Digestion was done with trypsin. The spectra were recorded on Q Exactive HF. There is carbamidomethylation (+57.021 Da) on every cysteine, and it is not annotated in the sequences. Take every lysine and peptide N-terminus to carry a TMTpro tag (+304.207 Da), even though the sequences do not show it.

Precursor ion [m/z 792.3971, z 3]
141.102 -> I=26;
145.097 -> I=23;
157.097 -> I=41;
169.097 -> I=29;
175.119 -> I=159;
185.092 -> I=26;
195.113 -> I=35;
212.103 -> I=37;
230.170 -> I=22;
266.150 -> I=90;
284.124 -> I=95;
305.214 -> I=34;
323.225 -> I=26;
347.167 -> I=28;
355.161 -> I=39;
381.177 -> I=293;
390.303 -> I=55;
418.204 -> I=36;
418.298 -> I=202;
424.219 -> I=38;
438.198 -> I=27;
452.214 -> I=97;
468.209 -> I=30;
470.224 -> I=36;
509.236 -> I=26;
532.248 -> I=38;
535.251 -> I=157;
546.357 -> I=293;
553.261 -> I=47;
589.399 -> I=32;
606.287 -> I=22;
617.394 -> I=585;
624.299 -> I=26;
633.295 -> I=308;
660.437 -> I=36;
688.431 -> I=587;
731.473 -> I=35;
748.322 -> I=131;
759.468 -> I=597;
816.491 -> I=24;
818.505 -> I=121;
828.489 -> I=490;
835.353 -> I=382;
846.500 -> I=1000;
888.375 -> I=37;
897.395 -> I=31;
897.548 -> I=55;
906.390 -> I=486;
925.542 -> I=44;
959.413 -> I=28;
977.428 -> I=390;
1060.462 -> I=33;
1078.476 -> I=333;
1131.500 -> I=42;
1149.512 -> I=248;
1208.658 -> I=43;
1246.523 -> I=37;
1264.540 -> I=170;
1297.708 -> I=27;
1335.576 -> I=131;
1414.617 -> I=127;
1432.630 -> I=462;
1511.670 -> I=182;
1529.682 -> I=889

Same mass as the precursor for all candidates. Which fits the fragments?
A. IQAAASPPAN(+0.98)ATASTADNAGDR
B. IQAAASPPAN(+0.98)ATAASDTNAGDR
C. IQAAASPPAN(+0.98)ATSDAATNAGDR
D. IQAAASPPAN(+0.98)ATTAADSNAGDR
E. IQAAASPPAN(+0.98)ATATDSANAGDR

Candidate B. For the b and y ions, the match counts are 19 for A, 22 for B, 19 for C, 18 for D and 19 for E.

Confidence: confident, 99%
Annotation: 175.119 (y1) | 347.167 (y3) | 418.204 (y4) | 532.248 (y5) | 633.295 (y6) | 748.322 (y7) | 835.353 (y8) | 906.390 (y9) | 977.428 (y10) | 1078.476 (y11) | 1149.512 (y12) | 1264.540 (y13) | 1335.576 (y14) | 1432.630 (y15) | 1529.682 (y16) | 418.298 (b1) | 546.357 (b2) | 617.394 (b3) | 688.431 (b4) | 759.468 (b5) | 846.500 (b6) | 1297.708 (b11) | 888.375 (y9-18) | 959.413 (y10-18) | 1060.462 (y11-18) | 1131.500 (y12-18) | 1246.523 (y13-18) | 1414.617 (y15-18) | 1511.670 (y16-18) | 828.489 (b6-18) | 925.542 (b7-18) | 1208.658 (b10-18) | 390.303 (a1) | 589.399 (a3) | 660.437 (a4) | 731.473 (a5) | 818.505 (a6) | 141.102 (internal PA-28) | 157.097 (internal SP-28) | 169.097 (internal PA) | 185.092 (internal SP) | 195.113 (internal PP) | 266.150 (internal PPA) | 284.124 (internal PAN(+0.98)) | 355.161 (internal PAN(+0.98)A) | 381.177 (internal PPAN(+0.98)) | 452.214 (internal PPAN(+0.98)A) | 553.261 (internal PPAN(+0.98)AT) | 305.214 (intact tag)